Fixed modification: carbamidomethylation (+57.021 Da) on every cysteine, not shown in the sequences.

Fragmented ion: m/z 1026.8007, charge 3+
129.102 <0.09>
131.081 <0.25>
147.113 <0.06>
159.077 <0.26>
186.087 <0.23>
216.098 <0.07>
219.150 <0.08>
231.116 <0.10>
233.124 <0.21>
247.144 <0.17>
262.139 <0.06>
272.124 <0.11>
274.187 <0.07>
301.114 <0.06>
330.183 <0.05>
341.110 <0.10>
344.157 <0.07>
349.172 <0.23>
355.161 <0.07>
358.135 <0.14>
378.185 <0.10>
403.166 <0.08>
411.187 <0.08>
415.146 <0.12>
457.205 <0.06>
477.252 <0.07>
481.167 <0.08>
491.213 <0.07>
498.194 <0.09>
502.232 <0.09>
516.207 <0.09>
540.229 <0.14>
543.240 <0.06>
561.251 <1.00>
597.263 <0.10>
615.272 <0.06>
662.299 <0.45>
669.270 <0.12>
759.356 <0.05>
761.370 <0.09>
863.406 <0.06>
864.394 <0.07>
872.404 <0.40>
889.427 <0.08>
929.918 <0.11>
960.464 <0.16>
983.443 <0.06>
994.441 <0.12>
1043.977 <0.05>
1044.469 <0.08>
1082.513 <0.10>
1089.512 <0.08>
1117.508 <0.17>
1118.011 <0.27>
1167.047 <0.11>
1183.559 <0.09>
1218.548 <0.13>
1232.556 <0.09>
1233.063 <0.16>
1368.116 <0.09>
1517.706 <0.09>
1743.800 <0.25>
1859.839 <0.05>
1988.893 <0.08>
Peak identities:
ion	m/z
y1 +K	147.113
y2 +D	262.139
y3 +S	349.172
y5 +PD	561.251
y6 +T	662.299
y7 +V	761.370
y8 +Q	889.427
y9 +A	960.464
y10 +E	1089.512
y11 +E	1218.548
y14 +GNK	1517.706
y14^2+	759.356
y16 +PE	1743.800
y16^2+	872.404
y17^2+ +D	929.918
y18^2+ +E	994.441
y19^2+ +V	1043.977
y20^2+ +F	1117.508
y21^2+ +V	1167.047
y22^2+ +M	1232.556
y25^2+ +GDV	1368.116
b2 +SA	159.077
b3 +G	216.098
b4 +Q	344.157
b6 +GD	516.207
b7 +V	615.272
y1-H2O	129.102
y5-H2O	543.240
y5-H2O^2+	272.124
y16-H2O^2+	863.406
b6-H2O	498.194
b7-H2O	597.263
a2	131.081
int. GQ	186.087
int. VF-CO	219.150
int. VM	231.116
int. VF	247.144
int. QGD	301.114
int. VMV	330.183
int. GQGD	358.135
int. MVF	378.185
int. GDVM	403.166
int. PDSD	415.146
int. VMVF	477.252
int. FVED	491.213
y20^2+ iso1	1118.011
y22^2+ iso1	1233.063
Interpretation: SAGQGDVMVFVEDPEGNKEEAQVTPDSDK
Confidence: secure, 99%
Intensity explained: 82%
Protein: Filamin-B (FLNB, O75369)
Residues: 283-311
Protein's organism: Homo sapiens
Observed mass: 3077.380 Da
Order taken from the database: S1-A2, G5-D6, P14-E15, G16-K18, P25-D26

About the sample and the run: The biological source of the sample is Homo sapiens. Peptides were fragmented with HCD.